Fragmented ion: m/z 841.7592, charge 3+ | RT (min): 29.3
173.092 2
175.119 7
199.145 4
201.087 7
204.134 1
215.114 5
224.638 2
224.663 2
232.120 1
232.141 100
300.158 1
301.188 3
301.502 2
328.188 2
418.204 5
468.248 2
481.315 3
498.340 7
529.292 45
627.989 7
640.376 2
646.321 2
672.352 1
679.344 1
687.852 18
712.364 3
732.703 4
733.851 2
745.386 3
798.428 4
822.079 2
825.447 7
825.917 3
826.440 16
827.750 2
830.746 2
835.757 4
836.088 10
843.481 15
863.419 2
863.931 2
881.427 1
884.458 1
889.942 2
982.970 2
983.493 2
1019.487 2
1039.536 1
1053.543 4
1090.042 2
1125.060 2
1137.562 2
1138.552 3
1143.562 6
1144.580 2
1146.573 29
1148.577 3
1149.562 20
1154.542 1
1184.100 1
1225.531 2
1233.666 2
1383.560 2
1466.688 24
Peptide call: VVEAAGDRHVDTTDGVRVVEADGR (probable)
Chemical formula: C103H171N35O39 | Precursor error: +3.3 ppm | Intensity explained: 71% | Backbone bonds with an ion: 9 of 23 | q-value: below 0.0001 | Source protein: Mannose-1-phosphate guanyltransferase (OGH68_05600, A0ABY6IHB4) | Order not fixed by the main ion series: A4-D11, T12-D14, G15-R17, V19-E20, A21-D22
Fragment matches:
m/z 175.12: y1
m/z 232.14: y2
m/z 418.20: y4
m/z 646.32: y6
m/z 745.39: y7
m/z 529.29: y10 2+
m/z 687.85: y13 2+
m/z 199.15: b2
m/z 328.19: b3
m/z 1149.56: b11
m/z 1466.69: b14
m/z 733.85: b14 2+
m/z 889.94: b17 2+
m/z 1053.54: b20 2+
m/z 1146.57: b22 2+
m/z 215.11: y2-NH3
m/z 884.46: y8-NH3
m/z 679.34: y13-NH3 2+
m/z 1090.04: y21-NH3 2+
m/z 1154.54: y22-NH3 2+
m/z 881.43: b17-NH3 2+
m/z 1137.56: b22-H2O 2+
m/z 835.76: precursor-H2O 3+
m/z 836.09: precursor-NH3 3+
m/z 173.09: internal EA-CO
m/z 201.09: internal EA
m/z 300.16: internal VEA

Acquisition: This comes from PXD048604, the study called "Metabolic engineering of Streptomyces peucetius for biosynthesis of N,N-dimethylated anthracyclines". Species sampled: Streptomyces peucetius subsp. caesius. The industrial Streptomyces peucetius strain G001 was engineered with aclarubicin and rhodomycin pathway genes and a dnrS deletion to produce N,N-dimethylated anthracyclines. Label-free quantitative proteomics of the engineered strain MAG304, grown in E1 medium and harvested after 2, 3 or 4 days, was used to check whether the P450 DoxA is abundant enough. Digestion protease: trypsin. How were the spectra acquired? On Q Exactive HF, using HCD.